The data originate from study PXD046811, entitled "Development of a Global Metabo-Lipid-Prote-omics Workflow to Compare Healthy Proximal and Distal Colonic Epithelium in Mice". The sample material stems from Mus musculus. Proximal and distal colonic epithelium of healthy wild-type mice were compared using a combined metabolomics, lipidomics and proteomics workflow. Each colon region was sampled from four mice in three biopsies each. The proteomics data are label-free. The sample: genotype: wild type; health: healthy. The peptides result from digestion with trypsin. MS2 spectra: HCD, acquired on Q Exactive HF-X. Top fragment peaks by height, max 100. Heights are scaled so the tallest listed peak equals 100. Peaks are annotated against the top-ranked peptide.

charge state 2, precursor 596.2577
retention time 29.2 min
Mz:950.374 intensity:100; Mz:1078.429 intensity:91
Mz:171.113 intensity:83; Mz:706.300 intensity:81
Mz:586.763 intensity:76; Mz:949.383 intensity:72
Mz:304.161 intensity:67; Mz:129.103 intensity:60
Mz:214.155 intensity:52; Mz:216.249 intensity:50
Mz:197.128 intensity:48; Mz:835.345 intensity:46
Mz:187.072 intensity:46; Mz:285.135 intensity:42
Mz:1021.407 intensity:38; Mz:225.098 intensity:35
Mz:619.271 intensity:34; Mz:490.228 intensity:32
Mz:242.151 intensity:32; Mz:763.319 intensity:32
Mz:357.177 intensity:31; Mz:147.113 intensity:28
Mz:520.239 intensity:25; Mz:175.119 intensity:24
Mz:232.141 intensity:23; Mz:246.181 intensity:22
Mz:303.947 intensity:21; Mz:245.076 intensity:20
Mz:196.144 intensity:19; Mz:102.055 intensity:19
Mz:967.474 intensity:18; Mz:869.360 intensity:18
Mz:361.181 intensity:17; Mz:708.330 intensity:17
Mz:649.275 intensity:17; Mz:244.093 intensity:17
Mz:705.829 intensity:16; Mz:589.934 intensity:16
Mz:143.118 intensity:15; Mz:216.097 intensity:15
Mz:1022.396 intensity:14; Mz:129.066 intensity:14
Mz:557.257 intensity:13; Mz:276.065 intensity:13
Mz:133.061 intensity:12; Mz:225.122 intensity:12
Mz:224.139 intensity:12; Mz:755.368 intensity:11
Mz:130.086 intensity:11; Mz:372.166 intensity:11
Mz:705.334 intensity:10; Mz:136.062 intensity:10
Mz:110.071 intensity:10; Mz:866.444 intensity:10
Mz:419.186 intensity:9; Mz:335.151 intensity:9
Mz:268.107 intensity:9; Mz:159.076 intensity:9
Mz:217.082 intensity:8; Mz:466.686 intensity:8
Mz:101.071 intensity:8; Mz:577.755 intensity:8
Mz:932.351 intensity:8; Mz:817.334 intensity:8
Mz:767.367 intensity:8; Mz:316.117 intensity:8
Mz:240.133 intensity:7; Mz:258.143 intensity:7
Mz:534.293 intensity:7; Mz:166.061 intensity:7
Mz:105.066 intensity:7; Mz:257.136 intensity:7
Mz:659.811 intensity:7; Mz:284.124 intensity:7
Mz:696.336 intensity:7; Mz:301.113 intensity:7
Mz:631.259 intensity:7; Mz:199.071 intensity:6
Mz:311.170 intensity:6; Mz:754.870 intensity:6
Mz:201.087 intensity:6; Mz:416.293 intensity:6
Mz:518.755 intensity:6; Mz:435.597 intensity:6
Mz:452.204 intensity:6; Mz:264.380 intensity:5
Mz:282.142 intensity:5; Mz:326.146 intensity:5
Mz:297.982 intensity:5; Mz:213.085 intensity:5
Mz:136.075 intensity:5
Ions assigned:
y1 +R: 175.119
y2 +G: 232.141
y3 +E: 361.181
y4 +E: 490.228
y5 +E: 619.271
y6 +S: 706.300
y7 +E: 835.345
y8 +D: 950.374
y9 +A: 1021.407
y10 +G: 1078.429
b2 +LG: 171.113
b3 +A: 242.151
b4 +D: 357.177
y7-H2O: 817.334
y8-H2O: 932.351
y8-H2O^2+: 466.686
b3-H2O: 224.139
a2: 143.118
a3: 214.155
GAD internal: 244.093
imm(E): 102.055
First choice: LGADESEEEGR, high
Bond coverage: 10 of 10; Source protein: Nardilysin (Nrdc, Q8BHG1); Location: 80-90; Neutral mass: 1190.501 Da